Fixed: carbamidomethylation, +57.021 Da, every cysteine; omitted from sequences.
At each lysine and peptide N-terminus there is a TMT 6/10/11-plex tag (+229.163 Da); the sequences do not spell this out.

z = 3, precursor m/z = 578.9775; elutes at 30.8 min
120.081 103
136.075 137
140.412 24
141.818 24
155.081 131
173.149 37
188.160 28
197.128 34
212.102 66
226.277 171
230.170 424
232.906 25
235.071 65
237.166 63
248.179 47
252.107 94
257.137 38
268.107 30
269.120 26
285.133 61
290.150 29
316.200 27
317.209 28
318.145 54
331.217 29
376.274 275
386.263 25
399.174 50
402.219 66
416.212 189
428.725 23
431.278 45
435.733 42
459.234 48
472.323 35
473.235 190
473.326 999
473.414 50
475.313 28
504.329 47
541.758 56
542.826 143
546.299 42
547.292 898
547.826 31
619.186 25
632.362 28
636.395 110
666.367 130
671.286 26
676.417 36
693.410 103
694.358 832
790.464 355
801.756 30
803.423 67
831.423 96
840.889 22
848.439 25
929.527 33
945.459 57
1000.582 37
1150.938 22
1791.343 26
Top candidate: TTDFHNPGYPK, almost certain, 99%
Theoretical neutral mass: 1733.9143 Da | Bonds covered: 9 of 10 | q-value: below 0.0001 | Protein: Protein FAM83D (FAM83D, Q9H4H8) | Protein positions: 499-509 | Order not fixed by the main ion series: T2-D3
Assigned peaks: y1 (376.274) | y2 (473.326) | y2^2+ (237.166) | y3 (636.395) | y4 (693.410) | y5 (790.464) | b1 (331.217) | b3 (547.292) | b4 (694.358) | b5 (831.423) | b5^2+ (416.212) | b6 (945.459) | b6^2+ (473.235) | b8-17^2+ (541.758) | a4 (666.367) | a5 (803.423) | int(PG) (155.081) | int(NP) (212.102) | int(HN) (252.107) | int(FH-28) (257.137) | int(FH) (285.133) | int(PGY) (318.145) | int(FHN) (399.174) | F immonium (120.081) | Y immonium (136.075) | cleaved tag (230.170)

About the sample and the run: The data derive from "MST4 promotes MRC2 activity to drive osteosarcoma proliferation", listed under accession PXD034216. The sample was obtained from Homo sapiens. Recorded for this sample: strain: SaOS-2; material: osteosarcoma cells; tmt mix: MST4 overexpression and empty vector control, three replicates each. The proteins were cleaved with trypsin. The peptide ions were fragmented by HCD; the mass spectrometer was Orbitrap Fusion.